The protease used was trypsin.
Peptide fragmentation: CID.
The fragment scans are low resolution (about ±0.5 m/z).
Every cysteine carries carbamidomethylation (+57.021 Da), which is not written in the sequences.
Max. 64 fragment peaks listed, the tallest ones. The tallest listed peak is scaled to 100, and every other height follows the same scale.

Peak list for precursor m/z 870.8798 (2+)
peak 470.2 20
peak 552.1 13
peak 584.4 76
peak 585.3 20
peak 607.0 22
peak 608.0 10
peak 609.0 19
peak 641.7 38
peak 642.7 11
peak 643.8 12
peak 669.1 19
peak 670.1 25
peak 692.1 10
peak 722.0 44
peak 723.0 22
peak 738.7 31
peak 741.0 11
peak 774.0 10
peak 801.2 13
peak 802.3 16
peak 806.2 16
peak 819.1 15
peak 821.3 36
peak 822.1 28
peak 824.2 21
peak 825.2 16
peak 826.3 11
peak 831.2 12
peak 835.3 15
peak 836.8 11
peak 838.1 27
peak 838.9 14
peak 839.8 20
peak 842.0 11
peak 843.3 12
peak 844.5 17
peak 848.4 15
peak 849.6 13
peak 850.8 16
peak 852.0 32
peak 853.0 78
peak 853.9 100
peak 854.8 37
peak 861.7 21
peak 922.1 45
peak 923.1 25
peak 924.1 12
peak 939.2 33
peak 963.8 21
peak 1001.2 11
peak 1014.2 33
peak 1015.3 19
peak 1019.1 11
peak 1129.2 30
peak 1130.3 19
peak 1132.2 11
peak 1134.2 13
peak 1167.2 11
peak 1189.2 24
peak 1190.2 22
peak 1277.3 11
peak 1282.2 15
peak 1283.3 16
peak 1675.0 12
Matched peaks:
922.1  y8
722.0  y6
821.3  y7
738.7  y14^2
923.1  y8+i
1189.2  y11
1190.2  y11+i
723.0  y6+i
607.0  y5
861.7  prec-18^2
609.0  b6
819.1  b8
552.1  b5
1134.2  b11
801.2  b8-18
1019.1  b10
1001.2  b10-18
1132.2  y10
608.0  y5+i
Top hit: YTN[Deamidated]GDGPITVDSCGQR
Estimated probability: 0.80
Competing matches: none
Measured neutral mass: 1739.745 Da